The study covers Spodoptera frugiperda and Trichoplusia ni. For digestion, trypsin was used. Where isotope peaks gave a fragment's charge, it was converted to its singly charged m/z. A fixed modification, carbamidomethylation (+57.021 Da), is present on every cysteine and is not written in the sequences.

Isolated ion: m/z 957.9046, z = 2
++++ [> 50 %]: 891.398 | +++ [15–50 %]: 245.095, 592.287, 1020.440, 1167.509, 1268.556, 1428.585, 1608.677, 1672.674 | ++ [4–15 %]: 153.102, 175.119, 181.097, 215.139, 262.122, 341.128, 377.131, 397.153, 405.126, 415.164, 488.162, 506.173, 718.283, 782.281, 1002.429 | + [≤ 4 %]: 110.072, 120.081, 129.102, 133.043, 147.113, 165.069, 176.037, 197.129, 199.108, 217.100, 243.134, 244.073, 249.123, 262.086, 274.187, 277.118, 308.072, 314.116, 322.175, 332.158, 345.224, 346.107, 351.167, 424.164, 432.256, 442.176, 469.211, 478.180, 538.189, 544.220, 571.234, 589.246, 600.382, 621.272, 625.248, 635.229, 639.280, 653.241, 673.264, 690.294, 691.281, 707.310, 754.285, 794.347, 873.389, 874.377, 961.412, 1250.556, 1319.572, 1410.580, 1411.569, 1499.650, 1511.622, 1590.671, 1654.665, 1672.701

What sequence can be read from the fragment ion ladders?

At charge 2+, a precursor m/z of 957.9046 gives a neutral mass of 1913.795 Da.

The y series goes from the C-terminus, and its starting value is water plus a proton (19.018):
y1 175.119: +156.101 = R
y2 274.187: +99.068 = V
y3 345.224: +71.037 = A
y4 432.256: +87.032 = S
y5 592.287: +160.031 = C(+57.02)
y6 707.310: +115.023 = D
y7 794.347: +87.037 = S
y8 891.398: +97.051 = P
y9 1020.440: +129.042 = E
y10 1167.509: +147.069 = F
y11 1268.556: +101.047 = T
y12 1428.585: +160.029 = C(+57.02)
y14 1672.674: +244.089 = possibly D + E, or M(+15.99) + P
What remains between the final y ion and the whole peptide (MH+)? 242.13 = possibly E + L/I, or K + N

That gives {242.13}{244.089}CTFEPSDCSAVR; these steps do not settle the rest.

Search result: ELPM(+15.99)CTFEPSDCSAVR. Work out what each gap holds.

The gap of 242.13 is EL, calculated 242.127.
The gap of 244.089 is PM(+15.99), calculated 244.088.
The peptide's calculated mass is 1913.796 Da.

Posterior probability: 99%
Peak identities:
* 175.119 = y1
* 274.187 = y2
* 345.224 = y3
* 432.256 = y4
* 592.287 = y5
* 707.310 = y6
* 794.347 = y7
* 891.398 = y8
* 1020.440 = y9
* 1167.509 = y10
* 1268.556 = y11
* 1428.585 = y12
* 1672.674 = y14
* 243.134 = b2
* 690.294 = y6-NH3
* 873.389 = y8-H2O
* 874.377 = y8-NH3
* 1002.429 = y9-H2O
* 1250.556 = y11-H2O
* 1410.580 = y12-H2O
* 1411.569 = y12-NH3
* 1511.622 = y13-CH4SO
* 1608.677 = y14-CH4SO
* 1654.665 = y14-H2O
* 322.175 = b3-H2O
* 469.211 = b4-H2O
* 215.139 = a2
* 217.100 = int(PM(+15.99)-CO)
* 244.073 = int(CT-H2O)
* 245.095 = int(PM(+15.99))
* 249.123 = int(TF)
* 262.086 = int(CT)
* 277.118 = int(FE)
* 308.072 = int(M(+15.99)C)
* 405.126 = int(PM(+15.99)C)
* 506.173 = int(PM(+15.99)CT)
* 653.241 = int(PM(+15.99)CTF)
* 782.281 = int(PM(+15.99)CTFE)
* 120.081 = immonium F
* 133.043 = immonium C(cam)